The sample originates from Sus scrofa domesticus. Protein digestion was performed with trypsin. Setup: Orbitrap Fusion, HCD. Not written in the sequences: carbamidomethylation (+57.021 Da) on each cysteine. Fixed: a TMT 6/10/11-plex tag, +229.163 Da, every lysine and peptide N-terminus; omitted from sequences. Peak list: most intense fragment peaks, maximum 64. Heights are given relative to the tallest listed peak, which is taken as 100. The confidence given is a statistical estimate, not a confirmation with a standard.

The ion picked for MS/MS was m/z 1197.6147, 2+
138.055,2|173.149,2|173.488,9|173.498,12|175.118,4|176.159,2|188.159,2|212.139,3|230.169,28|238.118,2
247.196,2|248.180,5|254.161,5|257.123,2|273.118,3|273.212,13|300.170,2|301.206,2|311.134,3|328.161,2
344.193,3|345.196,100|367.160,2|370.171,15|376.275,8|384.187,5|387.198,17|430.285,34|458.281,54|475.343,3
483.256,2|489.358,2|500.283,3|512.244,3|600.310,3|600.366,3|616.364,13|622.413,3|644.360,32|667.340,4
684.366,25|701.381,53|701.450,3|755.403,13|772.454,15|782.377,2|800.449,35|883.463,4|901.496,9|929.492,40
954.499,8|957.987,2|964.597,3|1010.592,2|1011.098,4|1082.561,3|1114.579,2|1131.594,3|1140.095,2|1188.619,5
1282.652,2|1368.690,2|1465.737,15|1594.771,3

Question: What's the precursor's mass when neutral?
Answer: Mass (neutral) 2393.215 Da, computed as (m/z − 1.00728) × 2.

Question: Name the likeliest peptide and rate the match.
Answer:
* DIWGVEPSAQQAQAPSLPRD, 99%

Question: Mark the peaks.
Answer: 387.198 y_3 | 500.283 y_4 | 684.366 y_6 | 755.403 y_7 | 883.463 y_8 | 954.499 y_9 | 1082.561 y_10 | 1368.690 y_13 | 1465.737 y_14 | 1594.771 y_15 | 345.196 b_1 | 458.281 b_2 | 644.360 b_3 | 701.381 b_4 | 800.449 b_5 | 929.492 b_6 | 273.118 y_2-NH3 | 370.171 y_3-NH3 | 483.256 y_4-NH3 | 667.340 y_6-NH3 | 430.285 a_2 | 616.364 a_3 | 772.454 a_5 | 901.496 a_6 | 1188.619 prec-H2O++ | 254.161 int(PR) | 257.123 int(QQ) | 300.170 int(IW) | 328.161 int(AQQ) | 384.187 int(PSAQ) | 512.244 int(PSAQQ) | 230.169 cleaved tag

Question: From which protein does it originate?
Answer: Alpha-1,4 glucan phosphorylase (PYGB, A0A5G2QWP3), residues 829 to 848; it is shared, with other genes numbering 9.

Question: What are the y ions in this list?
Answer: y3, y4, y6, y7, y8, y9, y10, y13, y14 and y15.

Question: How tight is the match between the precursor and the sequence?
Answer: The error is -1.2 ppm relative to the theoretical m/z of 1197.6162.

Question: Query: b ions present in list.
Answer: b1, b2, b3, b4, b5 and b6.